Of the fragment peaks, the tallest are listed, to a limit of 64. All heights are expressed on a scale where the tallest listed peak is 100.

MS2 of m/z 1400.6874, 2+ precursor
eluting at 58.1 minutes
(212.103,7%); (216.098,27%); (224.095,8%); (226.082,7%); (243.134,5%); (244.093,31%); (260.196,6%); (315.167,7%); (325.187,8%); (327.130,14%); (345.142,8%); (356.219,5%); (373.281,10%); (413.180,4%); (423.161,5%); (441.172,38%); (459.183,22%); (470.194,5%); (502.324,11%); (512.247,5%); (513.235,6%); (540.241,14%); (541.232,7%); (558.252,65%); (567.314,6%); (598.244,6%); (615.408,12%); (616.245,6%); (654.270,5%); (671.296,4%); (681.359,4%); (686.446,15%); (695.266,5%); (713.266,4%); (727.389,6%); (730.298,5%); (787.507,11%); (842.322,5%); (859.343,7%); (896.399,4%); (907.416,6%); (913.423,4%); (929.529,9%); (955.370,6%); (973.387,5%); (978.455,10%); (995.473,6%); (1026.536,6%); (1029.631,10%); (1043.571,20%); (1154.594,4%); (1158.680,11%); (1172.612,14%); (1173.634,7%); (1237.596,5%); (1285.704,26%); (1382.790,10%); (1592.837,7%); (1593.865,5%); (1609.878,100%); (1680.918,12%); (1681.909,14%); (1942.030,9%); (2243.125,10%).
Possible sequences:
1. (cam)-DATNVGDEGGFAPNILENNEALELLK [more likely than not, 75%]
Identified fragments: {"260.196": "y2", "373.281": "y3", "502.324": "y4", "615.408": "y5", "686.446": "y6", "929.529": "y8", "1043.571": "y9", "1172.612": "y10", "1285.704": "y11", "1609.878": "y14", "1680.918": "y15", "1942.030": "y18", "2243.125": "y21", "244.093": "b2", "345.142": "b3", "459.183": "b4", "558.252": "b5", "730.298": "b7", "859.343": "b8", "973.387": "b10", "226.082": "b2-H2O", "327.130": "b3-H2O", "441.172": "b4-H2O", "540.241": "b5-H2O", "598.244": "b6-NH3", "842.322": "b8-NH3", "955.370": "b10-H2O", "216.098": "a2", "212.103": "int(PN)", "243.134": "int(LE)", "315.167": "int(TNV)", "325.187": "int(PNI)", "356.219": "int(ILE)", "567.314": "int(PNILE)", "681.359": "int(PNILEN)", "1681.909": "y15 M+1"}

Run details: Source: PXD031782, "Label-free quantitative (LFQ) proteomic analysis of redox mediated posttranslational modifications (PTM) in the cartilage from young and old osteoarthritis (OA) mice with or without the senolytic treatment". organism=Mus musculus. Proteins were proteolysed with trypsin. Mass spectrometer used: Q Exactive HF.